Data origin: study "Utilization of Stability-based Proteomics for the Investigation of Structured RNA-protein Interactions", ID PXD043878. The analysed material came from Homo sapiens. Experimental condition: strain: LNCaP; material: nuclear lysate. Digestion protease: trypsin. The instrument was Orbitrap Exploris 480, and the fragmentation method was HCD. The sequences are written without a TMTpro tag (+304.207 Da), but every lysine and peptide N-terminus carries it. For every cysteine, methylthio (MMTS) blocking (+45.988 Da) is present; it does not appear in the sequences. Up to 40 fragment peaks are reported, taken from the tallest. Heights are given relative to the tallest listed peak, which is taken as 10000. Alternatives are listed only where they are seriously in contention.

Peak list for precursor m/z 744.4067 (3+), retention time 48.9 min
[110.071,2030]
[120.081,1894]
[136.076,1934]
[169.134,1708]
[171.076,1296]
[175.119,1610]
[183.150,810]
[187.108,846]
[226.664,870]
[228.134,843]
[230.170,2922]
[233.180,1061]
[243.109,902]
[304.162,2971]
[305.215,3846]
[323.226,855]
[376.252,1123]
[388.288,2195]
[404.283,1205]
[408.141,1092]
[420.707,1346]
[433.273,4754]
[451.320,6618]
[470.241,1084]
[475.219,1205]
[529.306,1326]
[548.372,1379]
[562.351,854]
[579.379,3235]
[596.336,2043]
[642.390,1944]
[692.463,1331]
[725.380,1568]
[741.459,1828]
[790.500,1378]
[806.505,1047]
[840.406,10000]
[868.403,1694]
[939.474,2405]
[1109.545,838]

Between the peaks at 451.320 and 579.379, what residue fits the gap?
Observed 128.059, residue mass 128.059, matched to glutamine (Q).

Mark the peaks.
451.320 [y_1], 579.379 [y_2], 692.463 [y_3], 806.505 [y_4], 433.273 [b_1], 596.336 [b_2], 725.380 [b_3], 840.406 [b_4], 939.474 [b_5], 562.351 [y_2-NH3], 1109.545 [b_7-H2O], 187.108 [internal-VS], 228.134 [internal-VQ], 243.109 [internal-QN], 408.141 [internal-YED], 136.076 [Imm-Y], 305.215 [whole tag]

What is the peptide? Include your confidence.
QYEDVSTAVQNLQK (prob. 99%)

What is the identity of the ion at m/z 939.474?
At m/z 939.474: b_5, corresponding to the first 5 residues (QYEDV), charge 1+.